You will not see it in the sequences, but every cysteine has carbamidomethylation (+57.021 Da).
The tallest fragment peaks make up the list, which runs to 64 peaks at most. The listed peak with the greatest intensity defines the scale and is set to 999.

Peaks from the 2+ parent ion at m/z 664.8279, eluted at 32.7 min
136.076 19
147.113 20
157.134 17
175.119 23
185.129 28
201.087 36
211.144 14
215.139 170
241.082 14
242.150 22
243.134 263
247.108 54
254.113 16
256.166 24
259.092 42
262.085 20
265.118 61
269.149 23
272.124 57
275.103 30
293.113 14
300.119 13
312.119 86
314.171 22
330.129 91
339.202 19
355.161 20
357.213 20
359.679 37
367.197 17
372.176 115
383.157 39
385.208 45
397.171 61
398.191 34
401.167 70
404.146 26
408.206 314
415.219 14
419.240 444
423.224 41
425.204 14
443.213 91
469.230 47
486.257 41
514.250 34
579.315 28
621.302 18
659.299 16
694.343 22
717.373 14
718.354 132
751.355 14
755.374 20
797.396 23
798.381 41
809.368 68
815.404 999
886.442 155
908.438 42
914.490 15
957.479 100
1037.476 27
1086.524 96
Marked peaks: 175.12 is y1; 419.24 is y3; 621.30 is y5; 718.35 is y6; 359.68 is y6^2; 815.40 is y7; 408.21 is y7^2; 886.44 is y8; 957.48 is y9; 1086.52 is y10; 243.13 is b2; 372.18 is b3; 443.21 is b4; 514.25 is b5; 797.40 is y7-H2O; 798.38 is y7-NH3; 425.20 is b4-H2O; 215.14 is a2; 415.22 is a4; 486.26 is a5; 201.09 is int(EA); 241.08 is int(EE-H2O); 254.11 is int(EAA-H2O); 259.09 is int(EE); 272.12 is int(EAA); 300.12 is int(PSD); 312.12 is int(EEA-H2O); 330.13 is int(EEA); 397.17 is int(PPSD); 401.17 is int(EEAA)
Hits:
  LEEAAPPSDPFR (99%)
Mods: none | Chemical formula: C59H89N15O20 | Intensity explained: 79% | Bond coverage: 8 of 11 | Residues the ladder does not order: L1-E2, S8-D9, P10-F11

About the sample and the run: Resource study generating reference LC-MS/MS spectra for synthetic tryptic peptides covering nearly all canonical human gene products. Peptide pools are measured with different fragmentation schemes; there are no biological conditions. Sample details: run type: standard. Ions fragmented via HCD. These are synthetic peptides, not a digest.